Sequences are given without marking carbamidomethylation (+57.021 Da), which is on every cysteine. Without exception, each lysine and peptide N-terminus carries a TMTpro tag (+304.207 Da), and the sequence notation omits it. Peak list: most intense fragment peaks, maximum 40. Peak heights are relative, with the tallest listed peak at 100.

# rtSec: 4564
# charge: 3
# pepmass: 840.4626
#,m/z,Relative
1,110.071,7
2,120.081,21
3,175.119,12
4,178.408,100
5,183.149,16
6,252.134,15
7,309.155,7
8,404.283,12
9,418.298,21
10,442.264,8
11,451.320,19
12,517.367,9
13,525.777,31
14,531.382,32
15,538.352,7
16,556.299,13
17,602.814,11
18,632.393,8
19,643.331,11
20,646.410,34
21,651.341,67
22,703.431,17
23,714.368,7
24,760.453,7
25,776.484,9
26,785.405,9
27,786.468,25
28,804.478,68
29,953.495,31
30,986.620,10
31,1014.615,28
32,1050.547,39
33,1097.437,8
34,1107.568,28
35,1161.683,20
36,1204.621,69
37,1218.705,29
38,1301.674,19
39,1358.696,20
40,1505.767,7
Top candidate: LLN[+0.9840]GTPLFGPPGPPAAASPFHR (99%)
Modifications: deamidation on N3
Chemical formula: C112[13C]7H180N28[15N]2O30
Precursor error: +0.1 ppm
Share of listed intensity explained: 79%
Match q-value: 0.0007
Order not shown by the fragments: P6-L7, P14-A15, P19-H21
What each peak is: imm H at 110.071; imm F at 120.081; y1 at 175.119; internal-GPP at 252.134; internal-GPPG at 309.155; b1 at 418.298; y10(2+) at 525.777; b2 at 531.382; y4 at 556.299; y12(2+) at 602.814; y5 at 643.331; b3 at 646.410; y13(2+) at 651.341; b4 at 703.431; y6 at 714.368; a5 at 776.484; y7 at 785.405; b5-18 at 786.468; b5 at 804.478; y9 at 953.495; a7 at 986.620; b7 at 1014.615; y10 at 1050.547; y11 at 1107.568; b8 at 1161.683; y12 at 1204.621; b9 at 1218.705; y13 at 1301.674; y14 at 1358.696; y15 at 1505.767

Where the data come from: Species of origin: Homo sapiens. Digestion was done with trypsin. The measurements used Orbitrap Fusion Lumos as the mass spectrometer and HCD for fragmentation.